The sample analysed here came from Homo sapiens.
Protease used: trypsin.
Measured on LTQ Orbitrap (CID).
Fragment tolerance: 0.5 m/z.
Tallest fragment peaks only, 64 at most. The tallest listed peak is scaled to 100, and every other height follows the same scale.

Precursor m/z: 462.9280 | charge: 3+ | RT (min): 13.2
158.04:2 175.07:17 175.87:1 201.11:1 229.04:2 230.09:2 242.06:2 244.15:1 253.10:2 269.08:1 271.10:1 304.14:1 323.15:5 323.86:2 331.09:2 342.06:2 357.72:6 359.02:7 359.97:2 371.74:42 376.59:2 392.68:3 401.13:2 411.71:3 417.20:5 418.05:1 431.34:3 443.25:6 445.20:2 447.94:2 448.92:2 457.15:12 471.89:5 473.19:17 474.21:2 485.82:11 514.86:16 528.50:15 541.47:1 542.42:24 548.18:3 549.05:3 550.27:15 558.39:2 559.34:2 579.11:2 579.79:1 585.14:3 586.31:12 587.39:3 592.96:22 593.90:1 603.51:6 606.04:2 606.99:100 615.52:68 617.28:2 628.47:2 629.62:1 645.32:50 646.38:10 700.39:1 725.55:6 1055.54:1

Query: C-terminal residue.
The residue is arginine (R).

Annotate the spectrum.
b8^2 (606.99), y5 (645.32), b4^2 (371.74), b7^2 (542.42), y1 (175.07), b2 (473.19), y8^2 (514.86), parent-H2O^3 (457.15), b3 (586.31), b6^2 (485.82), y5 isotope (646.38), b1 (359.02), y5^2 (323.15), y3 (417.20), b3 isotope (587.39), y4 (548.18), y1-NH3 (158.04), a3 (558.39), b2 isotope (474.21), b1 isotope (359.97), y3 isotope (418.05)

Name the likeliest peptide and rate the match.
(+229.16)-ENLRPMIER
Confidence: confident, 99%